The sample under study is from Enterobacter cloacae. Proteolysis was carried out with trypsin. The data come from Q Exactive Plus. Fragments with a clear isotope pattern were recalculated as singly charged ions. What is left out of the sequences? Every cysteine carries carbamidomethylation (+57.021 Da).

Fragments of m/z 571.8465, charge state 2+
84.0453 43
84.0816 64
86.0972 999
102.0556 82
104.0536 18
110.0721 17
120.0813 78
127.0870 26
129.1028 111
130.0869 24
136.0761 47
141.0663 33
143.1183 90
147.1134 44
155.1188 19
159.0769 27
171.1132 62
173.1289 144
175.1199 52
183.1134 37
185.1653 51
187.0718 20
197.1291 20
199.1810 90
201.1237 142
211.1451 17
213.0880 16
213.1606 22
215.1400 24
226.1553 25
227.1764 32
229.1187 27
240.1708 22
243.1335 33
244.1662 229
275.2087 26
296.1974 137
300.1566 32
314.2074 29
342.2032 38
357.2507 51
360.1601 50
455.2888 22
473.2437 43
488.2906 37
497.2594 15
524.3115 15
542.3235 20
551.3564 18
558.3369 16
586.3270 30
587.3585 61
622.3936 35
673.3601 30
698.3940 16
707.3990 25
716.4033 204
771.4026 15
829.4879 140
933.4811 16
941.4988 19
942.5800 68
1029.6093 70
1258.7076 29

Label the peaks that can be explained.
86.10 immonium L/I
244.17 y2
716.40 y6
173.13 a2
201.12 b2
829.49 y7
296.20 b3-H2O
129.10 y1-H2O
199.18 internal-LI-CO
102.06 immonium E
1029.61 y9
942.58 y8
84.08 immonium K-NH3
587.36 y5
357.25 y3
360.16 internal-EVM
147.11 y1
84.05 immonium E-H2O
473.24 internal-IEVM
342.20 internal-IEV
488.29 y4
183.11 b2-H2O
243.13 internal-IE
227.18 internal-LI
314.21 b3
229.12 internal-EV
226.16 y2-H2O
215.14 internal-IE-CO
130.09 y1-NH3
455.29 internal-LIEV
104.05 immonium M
211.15 internal-LP
698.39 y6-H2O

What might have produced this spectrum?
LSLIEVMLPK
Confidence: 0.99

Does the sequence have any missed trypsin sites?
It has none.

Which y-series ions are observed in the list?
y1, y2, y3, y4, y5, y6, y7, y8 and y9.

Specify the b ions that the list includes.
b2 and b3.

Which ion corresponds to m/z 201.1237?
What appears at m/z 201.1237 is b2, namely the first 2 residues (LS), charge 1+.